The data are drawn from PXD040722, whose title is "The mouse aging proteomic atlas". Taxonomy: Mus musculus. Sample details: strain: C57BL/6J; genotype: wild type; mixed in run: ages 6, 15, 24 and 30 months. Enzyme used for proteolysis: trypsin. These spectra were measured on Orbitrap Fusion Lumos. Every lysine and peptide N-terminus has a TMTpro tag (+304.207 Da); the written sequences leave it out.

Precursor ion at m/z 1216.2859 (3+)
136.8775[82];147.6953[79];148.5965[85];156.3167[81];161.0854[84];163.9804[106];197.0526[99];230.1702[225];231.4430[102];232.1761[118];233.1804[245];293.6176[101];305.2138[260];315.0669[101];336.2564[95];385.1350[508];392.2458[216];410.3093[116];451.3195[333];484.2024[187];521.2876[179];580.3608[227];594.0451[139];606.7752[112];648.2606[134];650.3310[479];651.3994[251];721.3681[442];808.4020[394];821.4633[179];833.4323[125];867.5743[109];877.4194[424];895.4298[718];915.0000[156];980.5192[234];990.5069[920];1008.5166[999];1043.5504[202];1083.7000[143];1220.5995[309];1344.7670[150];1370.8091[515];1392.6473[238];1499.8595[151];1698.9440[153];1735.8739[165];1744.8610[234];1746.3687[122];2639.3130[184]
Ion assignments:
- 305.2138: cleaved tag
- 385.1350: int. PN[+0.9840]GD
- 392.2458: b1
- 451.3195: y1
- 484.2024: int. PN[+0.9840]GDV
- 521.2876: b2
- 580.3608: y2
- 650.3310: b3
- 651.3994: y3
- 721.3681: b4
- 808.4020: b5
- 821.4633: y10^2
- 877.4194: b6-H2O
- 895.4298: b6
- 980.5192: a7
- 990.5069: b7-H2O
- 1008.5166: b7
- 1083.7000: y4
- 1220.5995: b9
- 1370.8091: y7
- 1392.6473: b11
- 1499.8595: y8
- 1698.9440: y11
- 2639.3130: y21
Proposed sequence: SEEASSLPN[+0.9840]GDVAGEAEGAAEGTEKAEK, 0.95
Calculated monoisotopic mass: 3645.8315 Da
Precursor error: +1.2 ppm
Intensity explained: 72%
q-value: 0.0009